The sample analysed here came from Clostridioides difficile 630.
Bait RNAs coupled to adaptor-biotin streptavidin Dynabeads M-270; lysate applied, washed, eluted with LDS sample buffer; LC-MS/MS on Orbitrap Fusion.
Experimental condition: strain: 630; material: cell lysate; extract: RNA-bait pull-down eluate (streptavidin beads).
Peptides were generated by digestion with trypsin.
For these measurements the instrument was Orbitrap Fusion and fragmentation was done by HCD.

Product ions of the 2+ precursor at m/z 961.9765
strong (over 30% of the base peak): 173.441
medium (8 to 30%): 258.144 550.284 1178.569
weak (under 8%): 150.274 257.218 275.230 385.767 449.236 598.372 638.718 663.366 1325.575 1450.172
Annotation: [(449.24, "y4+"), (550.28, "y5+"), (663.37, "y6+"), (1178.57, "y12+"), (258.14, "b3+")]
Top candidate: SLGLAGVM(+15.99)GGANSEITSNTK
Confidence: 0.90
Next best: none
Precursor error: -1.6 ppm | Matched intensity: 25% | Backbone bonds with an ion: 5 of 19 | Protein match: Phenylalanine--tRNA ligase beta subunit (pheT, Q189P6) | Taxon: Clostridioides difficile | Precursor neutral mass: 1921.938 Da | Stretches of unproven order: S1-G3, L4-M8, G9-E14, S17-K20